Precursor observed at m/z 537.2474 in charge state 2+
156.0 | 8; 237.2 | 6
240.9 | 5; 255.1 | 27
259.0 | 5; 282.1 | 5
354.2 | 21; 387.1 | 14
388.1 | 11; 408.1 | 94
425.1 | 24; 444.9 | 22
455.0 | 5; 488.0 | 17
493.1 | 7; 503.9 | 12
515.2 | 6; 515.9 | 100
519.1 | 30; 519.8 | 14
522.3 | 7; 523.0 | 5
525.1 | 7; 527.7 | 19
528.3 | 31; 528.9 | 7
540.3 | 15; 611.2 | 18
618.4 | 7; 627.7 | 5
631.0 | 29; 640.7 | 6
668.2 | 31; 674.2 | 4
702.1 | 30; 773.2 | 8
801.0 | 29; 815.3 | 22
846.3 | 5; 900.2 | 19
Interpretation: EEFGADAVVH
Conf.: 0.99
Could also be: nothing close
PTMs: none | Chemical formula: C47H68N12O17 | Calculated monoisotopic mass: 1072.4825 Da | Mass error: -2.1 ppm | Explained intensity: 43% | Observed mass: 1072.480 Da
Assignments: 408.1 y_8++ | 528.3 p-H2O++ | 668.2 y_7 | 255.1 y_2 | 425.1 y_4 | 815.3 y_8 | 354.2 y_3 | 611.2 y_6 | 540.3 y_5 | 156.0 y_1 | 522.3 y_5-H2O | 237.2 y_2-H2O | 240.9 b_2-H2O | 259.0 b_2

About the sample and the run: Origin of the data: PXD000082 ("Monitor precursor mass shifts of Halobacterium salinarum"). Species in the dataset: Halobacterium salinarum and Homo sapiens. Conditions of this sample: strain: NRC-1; material: gas vesicle-depleted cell lysate; medium: complex Halobacterium medium with trace metals (CM+). Digest: trypsin. Recorded with CID fragmentation (instrument: LTQ Orbitrap). Expect fragment mass errors of up to 0.5 m/z.